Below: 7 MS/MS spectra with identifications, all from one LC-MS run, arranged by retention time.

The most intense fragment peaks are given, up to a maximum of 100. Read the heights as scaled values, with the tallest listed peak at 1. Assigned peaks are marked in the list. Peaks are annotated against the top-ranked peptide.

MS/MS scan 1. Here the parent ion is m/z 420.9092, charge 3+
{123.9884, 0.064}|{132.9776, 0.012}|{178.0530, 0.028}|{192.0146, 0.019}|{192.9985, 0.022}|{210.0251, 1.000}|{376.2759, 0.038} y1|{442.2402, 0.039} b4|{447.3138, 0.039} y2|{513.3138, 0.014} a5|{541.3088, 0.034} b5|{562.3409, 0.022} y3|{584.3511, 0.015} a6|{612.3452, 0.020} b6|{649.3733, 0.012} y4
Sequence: VRGEVASDAK[+229.1629], probability 90%
Mass error: +1.7 ppm
Explained intensity: 17%
Bonds covered: 6 of 9
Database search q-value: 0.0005
Protein match: Galectin-1 (Lgals1, P16045)
Protein positions: 20-29
Taxon: Mus musculus
Precursor neutral mass: 1259.706 Da

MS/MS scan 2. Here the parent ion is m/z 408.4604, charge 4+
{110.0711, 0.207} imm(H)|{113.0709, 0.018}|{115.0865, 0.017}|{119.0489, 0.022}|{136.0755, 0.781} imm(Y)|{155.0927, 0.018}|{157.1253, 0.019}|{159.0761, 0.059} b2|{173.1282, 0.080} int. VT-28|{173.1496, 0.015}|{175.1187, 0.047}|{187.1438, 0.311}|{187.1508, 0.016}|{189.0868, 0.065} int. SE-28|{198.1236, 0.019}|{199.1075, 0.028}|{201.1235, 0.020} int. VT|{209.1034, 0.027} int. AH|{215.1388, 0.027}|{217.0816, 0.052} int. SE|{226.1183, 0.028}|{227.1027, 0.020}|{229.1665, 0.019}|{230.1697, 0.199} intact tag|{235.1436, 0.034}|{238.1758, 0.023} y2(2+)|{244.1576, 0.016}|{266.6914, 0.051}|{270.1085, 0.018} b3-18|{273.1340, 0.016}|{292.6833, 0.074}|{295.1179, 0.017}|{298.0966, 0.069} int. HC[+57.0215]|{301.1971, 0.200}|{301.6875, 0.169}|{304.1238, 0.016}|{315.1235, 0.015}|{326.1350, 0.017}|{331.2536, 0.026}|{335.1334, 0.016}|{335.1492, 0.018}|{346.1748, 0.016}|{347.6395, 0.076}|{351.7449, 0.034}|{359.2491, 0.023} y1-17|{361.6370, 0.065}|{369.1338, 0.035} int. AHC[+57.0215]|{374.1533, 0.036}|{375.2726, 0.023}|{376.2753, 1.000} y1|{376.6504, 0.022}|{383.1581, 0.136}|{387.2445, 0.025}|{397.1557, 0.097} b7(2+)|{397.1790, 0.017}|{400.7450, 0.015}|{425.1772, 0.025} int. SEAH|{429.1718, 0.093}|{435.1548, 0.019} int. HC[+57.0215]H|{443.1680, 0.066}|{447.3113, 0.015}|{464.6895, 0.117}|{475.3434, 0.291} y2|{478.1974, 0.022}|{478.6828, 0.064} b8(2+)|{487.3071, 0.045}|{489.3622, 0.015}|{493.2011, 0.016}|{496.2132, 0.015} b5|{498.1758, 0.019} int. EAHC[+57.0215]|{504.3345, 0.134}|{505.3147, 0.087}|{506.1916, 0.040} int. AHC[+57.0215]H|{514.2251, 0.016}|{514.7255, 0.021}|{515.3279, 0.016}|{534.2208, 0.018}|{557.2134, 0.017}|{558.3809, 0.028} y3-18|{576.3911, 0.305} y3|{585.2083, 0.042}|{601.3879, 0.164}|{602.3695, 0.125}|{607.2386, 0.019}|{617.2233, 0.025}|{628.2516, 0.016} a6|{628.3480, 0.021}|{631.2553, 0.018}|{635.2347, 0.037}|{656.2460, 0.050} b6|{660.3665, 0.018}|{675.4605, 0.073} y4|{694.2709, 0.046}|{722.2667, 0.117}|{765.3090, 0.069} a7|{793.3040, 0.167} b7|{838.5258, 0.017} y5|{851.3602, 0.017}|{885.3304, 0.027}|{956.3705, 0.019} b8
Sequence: ASEAHC[+57.0215]HYVTVK[+229.1629], probability 99%
Mass error: -0.7 ppm
Explained intensity: 56%
Bonds covered: 8 of 11
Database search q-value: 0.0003
Precursor neutral mass: 1629.812 Da

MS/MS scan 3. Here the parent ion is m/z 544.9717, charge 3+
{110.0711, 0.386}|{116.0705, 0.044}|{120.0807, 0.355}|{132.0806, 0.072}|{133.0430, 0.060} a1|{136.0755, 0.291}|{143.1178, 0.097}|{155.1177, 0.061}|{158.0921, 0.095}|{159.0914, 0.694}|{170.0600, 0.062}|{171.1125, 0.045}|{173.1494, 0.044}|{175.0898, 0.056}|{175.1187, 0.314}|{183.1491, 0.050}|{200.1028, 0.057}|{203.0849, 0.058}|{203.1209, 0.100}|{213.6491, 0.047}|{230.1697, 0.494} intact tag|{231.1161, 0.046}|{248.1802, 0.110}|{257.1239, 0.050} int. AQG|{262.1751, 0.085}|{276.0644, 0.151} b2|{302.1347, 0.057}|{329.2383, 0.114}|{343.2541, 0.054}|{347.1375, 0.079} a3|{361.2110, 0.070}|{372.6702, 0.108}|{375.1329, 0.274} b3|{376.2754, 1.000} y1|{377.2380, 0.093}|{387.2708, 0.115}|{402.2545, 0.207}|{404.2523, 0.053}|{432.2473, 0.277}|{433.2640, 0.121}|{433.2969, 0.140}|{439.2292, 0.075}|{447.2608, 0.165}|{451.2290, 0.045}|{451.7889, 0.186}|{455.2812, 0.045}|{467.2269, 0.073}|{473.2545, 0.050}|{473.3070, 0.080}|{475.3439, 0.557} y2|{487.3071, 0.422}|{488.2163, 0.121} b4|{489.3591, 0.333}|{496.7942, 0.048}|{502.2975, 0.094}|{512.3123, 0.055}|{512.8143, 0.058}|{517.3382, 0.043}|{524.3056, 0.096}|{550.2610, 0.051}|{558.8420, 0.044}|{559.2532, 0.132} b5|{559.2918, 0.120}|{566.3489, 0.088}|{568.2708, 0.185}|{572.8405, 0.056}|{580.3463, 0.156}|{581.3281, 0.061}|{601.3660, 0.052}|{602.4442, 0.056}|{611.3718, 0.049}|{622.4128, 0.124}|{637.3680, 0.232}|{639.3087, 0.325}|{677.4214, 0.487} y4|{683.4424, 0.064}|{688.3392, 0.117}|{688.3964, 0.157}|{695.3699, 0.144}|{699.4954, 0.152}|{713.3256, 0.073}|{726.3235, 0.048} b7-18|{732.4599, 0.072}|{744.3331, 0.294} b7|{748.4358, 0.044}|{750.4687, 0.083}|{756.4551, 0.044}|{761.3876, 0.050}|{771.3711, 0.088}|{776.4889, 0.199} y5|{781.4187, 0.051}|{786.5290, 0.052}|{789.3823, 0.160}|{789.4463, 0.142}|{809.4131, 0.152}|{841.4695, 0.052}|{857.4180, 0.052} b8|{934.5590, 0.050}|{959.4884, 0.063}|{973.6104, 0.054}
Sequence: C[+57.0215]DVIAQGIVMAVK[+229.1629], probability 99%
Mass error: -0.6 ppm
Explained intensity: 29%
Bonds covered: 9 of 12
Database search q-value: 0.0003
Protein match: Succinate--CoA ligase [ADP-forming] subunit beta, mitochondrial (Sucla2, Q9Z2I9)
Protein positions: 384-396
Taxon: Mus musculus
Precursor neutral mass: 1631.893 Da

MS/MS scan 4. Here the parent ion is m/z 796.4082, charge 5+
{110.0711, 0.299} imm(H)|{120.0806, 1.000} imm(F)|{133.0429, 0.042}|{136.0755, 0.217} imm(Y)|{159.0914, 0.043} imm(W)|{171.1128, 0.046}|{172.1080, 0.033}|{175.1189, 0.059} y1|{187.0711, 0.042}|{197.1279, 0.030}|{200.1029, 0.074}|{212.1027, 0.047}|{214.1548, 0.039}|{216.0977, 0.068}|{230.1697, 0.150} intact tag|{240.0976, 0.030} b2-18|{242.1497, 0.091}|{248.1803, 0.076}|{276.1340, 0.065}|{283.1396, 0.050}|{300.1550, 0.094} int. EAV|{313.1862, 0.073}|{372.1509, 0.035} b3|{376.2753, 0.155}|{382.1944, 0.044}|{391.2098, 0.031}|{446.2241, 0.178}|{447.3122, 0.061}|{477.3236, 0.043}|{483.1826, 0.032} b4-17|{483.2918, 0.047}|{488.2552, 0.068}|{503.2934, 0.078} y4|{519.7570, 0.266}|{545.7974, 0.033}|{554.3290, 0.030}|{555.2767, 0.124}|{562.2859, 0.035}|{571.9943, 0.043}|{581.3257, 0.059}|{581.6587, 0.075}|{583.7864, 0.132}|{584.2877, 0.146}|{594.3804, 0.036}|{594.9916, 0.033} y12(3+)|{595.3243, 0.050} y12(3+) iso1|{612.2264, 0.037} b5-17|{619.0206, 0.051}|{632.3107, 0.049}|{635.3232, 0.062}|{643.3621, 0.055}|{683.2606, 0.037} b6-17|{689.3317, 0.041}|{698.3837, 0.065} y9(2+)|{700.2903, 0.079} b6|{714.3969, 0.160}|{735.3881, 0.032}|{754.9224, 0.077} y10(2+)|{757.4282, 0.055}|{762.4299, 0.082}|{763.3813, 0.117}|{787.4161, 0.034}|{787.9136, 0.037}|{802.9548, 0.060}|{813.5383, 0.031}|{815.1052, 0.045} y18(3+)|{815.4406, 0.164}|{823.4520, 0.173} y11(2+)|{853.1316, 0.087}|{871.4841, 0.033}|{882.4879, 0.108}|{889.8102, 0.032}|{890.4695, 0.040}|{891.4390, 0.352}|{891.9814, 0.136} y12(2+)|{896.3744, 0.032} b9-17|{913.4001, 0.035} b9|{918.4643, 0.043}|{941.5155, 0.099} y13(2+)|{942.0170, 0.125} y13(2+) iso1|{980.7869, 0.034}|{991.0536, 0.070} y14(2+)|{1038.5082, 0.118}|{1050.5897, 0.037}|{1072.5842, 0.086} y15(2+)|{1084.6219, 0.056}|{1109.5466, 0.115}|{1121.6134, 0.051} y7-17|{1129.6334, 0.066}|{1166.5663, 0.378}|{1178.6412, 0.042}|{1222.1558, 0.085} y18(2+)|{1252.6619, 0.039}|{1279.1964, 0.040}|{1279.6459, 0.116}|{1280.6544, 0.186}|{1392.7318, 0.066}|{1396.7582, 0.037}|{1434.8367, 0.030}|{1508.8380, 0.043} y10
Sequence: QENQEAVGGFFSQIGELYVVHHLWAYK[+229.1629]DLQSR, probability 90%
Mass error: -0.4 ppm
Explained intensity: 38%
Bonds covered: 13 of 31
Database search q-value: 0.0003
Protein match: Protein NipSnap homolog 1 (Nipsnap1, O55125)
Protein positions: 212-243
Taxon: Mus musculus
Precursor neutral mass: 3977.005 Da

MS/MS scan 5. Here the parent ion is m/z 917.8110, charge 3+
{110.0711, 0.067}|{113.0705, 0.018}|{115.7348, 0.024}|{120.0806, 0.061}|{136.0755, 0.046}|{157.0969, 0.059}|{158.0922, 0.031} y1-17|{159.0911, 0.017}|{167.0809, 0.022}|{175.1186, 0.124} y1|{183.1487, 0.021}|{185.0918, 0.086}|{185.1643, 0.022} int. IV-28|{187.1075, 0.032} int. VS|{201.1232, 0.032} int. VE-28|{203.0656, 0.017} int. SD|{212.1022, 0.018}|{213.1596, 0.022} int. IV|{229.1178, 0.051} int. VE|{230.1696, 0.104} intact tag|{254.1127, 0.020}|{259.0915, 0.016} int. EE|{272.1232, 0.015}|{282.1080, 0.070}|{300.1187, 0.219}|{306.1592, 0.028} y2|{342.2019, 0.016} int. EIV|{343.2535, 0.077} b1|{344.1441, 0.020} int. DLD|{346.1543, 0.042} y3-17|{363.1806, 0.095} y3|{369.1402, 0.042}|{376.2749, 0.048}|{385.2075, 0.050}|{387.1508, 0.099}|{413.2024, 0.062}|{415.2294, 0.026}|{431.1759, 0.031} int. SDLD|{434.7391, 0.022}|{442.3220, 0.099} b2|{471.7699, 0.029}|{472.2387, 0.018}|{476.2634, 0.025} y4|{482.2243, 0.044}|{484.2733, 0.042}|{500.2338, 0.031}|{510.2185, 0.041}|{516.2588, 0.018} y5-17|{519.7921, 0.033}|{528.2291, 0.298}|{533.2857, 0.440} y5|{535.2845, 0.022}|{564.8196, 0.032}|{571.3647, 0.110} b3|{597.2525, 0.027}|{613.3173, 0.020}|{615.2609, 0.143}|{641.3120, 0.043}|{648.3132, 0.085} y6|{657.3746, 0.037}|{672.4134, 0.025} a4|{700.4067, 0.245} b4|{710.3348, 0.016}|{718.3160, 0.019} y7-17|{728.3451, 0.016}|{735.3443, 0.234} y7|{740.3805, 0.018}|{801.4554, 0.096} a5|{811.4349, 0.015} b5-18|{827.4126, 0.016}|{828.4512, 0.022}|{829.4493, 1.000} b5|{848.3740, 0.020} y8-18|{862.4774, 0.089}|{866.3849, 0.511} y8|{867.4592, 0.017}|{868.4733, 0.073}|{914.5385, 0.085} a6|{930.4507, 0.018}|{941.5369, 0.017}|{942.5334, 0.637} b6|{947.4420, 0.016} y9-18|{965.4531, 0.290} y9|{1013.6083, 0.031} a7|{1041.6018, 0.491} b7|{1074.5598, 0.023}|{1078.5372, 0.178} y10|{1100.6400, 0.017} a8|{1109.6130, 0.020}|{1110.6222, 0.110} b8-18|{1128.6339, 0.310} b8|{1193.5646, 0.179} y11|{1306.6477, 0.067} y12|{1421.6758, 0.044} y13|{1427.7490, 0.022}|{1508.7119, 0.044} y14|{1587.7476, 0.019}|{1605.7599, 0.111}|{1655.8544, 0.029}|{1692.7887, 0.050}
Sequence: [+229.1629]-LVEEEIVSP[+15.9949]SDLDLVMSDGLGMR with an M+2 precursor, probability 90%
Explained intensity: 71%
Bonds covered: 22 of 22
Protein match: Lambda-crystallin homolog (Cryl1, Q99KP3)
Protein positions: 209-231
Taxon: Mus musculus
Precursor neutral mass: 2750.411 Da (M+2 peak)

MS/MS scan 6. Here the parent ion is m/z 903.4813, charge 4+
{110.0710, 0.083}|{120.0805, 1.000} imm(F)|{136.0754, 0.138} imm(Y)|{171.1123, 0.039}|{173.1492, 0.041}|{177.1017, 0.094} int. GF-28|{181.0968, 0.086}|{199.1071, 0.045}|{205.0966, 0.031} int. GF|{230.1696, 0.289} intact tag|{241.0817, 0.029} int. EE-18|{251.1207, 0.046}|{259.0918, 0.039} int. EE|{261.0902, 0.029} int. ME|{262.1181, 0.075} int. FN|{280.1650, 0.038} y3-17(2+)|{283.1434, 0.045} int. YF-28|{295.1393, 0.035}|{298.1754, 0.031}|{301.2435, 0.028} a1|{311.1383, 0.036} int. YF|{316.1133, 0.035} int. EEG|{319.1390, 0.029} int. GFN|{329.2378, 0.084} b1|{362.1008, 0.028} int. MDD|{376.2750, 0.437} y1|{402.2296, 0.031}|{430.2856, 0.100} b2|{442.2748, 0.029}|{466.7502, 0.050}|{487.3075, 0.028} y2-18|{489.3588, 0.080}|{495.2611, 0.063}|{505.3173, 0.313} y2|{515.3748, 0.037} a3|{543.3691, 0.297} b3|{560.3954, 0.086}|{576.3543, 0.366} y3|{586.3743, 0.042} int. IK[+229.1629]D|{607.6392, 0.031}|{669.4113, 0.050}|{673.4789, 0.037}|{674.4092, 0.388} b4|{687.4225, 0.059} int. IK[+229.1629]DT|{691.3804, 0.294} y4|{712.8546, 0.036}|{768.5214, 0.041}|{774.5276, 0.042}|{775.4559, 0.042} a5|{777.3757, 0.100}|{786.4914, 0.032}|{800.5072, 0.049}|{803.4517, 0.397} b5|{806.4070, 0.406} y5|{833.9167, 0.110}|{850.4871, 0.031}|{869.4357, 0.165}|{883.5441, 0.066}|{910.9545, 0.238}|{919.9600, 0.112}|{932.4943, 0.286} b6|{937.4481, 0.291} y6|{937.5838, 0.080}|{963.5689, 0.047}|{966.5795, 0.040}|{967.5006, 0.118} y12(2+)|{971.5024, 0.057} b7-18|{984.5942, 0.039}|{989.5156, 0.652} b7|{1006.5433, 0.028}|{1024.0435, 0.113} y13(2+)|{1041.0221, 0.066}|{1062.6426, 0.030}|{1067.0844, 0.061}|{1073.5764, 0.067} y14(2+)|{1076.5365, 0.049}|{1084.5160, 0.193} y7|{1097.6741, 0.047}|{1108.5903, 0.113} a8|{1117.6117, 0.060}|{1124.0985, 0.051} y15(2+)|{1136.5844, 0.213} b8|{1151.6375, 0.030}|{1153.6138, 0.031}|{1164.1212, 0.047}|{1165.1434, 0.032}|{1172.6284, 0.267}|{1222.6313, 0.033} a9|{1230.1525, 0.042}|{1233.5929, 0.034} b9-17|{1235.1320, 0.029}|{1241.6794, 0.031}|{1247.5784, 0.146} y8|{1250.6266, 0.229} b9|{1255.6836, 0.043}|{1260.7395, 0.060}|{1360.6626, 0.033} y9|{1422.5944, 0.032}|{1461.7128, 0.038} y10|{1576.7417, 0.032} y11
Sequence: [+229.1629]-VTLMEEGFNP[+15.9949]TVIK[+229.1629]DTLYFMDDAEK[+229.1629] with an M+1 precursor, probability 90%
Explained intensity: 72%
Bonds covered: 24 of 24
Protein match: Long-chain fatty acid transport protein 2 (Slc27a2, O35488)
Protein positions: 576-600
Taxon: Mus musculus
Precursor neutral mass: 3609.896 Da (M+1 peak)

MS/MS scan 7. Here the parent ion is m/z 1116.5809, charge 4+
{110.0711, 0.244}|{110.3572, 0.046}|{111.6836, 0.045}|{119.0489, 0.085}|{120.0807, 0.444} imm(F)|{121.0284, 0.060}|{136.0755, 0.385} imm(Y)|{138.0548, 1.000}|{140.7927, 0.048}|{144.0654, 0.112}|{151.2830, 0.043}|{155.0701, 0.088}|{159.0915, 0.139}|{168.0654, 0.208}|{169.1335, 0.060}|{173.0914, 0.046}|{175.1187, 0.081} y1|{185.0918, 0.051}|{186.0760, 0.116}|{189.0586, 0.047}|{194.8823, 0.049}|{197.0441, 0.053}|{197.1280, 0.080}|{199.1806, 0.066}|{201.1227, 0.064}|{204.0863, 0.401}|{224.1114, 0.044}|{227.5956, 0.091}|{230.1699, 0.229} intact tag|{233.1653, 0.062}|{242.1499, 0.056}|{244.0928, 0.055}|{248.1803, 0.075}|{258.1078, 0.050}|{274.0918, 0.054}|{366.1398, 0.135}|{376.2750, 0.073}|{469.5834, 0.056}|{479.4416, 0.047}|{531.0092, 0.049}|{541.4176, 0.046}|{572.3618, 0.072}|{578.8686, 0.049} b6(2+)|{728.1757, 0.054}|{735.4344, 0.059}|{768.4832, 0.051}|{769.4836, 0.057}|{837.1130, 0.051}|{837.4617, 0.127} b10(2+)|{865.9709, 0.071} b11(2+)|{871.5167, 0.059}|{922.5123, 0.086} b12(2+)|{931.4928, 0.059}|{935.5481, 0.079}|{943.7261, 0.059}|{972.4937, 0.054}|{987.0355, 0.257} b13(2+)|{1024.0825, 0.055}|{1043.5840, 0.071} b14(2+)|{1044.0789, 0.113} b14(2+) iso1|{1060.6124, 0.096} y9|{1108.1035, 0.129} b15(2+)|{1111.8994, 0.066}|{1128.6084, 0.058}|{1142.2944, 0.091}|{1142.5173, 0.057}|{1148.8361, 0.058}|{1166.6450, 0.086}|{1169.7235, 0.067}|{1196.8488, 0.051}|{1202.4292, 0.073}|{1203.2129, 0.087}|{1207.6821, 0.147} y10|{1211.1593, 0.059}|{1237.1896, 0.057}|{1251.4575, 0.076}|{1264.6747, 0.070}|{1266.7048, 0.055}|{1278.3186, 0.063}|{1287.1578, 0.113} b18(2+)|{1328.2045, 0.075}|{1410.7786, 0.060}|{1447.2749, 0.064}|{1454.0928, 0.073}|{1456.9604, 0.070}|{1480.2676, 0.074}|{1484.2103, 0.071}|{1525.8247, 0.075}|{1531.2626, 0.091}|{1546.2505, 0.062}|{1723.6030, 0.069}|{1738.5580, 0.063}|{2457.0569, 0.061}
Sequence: [+229.1629]-LVEEVK[+229.1629]ELC[+57.0215]DGLELENEDVYM[+15.9949]ATTFGDFIQLLVR with an M+1 precursor, probability 90%
Explained intensity: 26%
Bonds covered: 11 of 33
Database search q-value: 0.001
Protein match: Cytosolic 10-formyltetrahydrofolate dehydrogenase (Aldh1l1, Q8R0Y6)
Protein positions: 360-393
Taxon: Mus musculus
Precursor neutral mass: 4462.294 Da (M+1 peak)

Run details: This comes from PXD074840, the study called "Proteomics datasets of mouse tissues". The material is from Mus musculus. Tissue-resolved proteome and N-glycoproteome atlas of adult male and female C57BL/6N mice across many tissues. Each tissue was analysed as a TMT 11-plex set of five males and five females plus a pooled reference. The sample: strain: C57BL/6N; sex: male and female mixed in TMT set. Digestion of the proteins employed trypsin. Tandem mass spectra were obtained on Orbitrap Exploris 240 by means of HCD fragmentation.